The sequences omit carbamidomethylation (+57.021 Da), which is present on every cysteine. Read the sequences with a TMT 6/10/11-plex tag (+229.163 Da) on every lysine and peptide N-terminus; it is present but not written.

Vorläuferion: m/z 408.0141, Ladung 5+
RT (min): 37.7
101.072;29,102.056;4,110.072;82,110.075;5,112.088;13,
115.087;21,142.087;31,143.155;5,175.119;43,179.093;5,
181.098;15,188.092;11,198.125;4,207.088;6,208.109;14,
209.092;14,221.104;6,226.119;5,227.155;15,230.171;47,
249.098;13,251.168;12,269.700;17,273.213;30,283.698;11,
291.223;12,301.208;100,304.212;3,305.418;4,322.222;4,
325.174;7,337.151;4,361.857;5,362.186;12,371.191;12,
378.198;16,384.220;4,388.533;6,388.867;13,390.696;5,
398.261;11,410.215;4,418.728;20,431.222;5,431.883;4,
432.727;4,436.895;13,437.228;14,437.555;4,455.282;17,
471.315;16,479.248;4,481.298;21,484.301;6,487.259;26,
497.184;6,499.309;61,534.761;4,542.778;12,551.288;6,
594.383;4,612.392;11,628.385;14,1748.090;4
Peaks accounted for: 175.12 y1, 251.17 y4^2+, 384.22 y6^2+, 301.21 b1, 398.26 b2, 499.31 b3, 612.39 b4, 484.30 y4-17, 418.73 y7-98^2+, 487.26 y8-98^2+, 551.29 y9-98^2+, 481.30 b3-18, 594.38 b4-18, 273.21 a1, 471.32 a3, 198.13 int. QP-28, 226.12 int. QP, 101.07 immonium Q, 102.06 immonium E, 110.07 immonium H, 112.09 immonium R-17, 230.17 tag ion
Peptide call: APTIQPQHS(+79.97)HEAVRR, firm
Modifications: phosphorylation on S9
Molecular formula: C81[13C]4H140N28[15N]O27P
Theoretical neutral mass: 2035.0316 Da
Error: +1.3 ppm
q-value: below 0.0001
Protein: Protein FAM131B (Fam131b, Q3TY60)
Taxon: Mus musculus
Observed mass: 2035.034 Da
Stretches of unproven order: Q5-S9, H10-E11, A12-R14

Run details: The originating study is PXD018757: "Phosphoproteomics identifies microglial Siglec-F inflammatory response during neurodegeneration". The sample is from Mus musculus. Recorded for this sample: method: TMT labelled, phosphopeptide enrichment, LC-MS/MS. The protease here was trypsin. These are HCD spectra.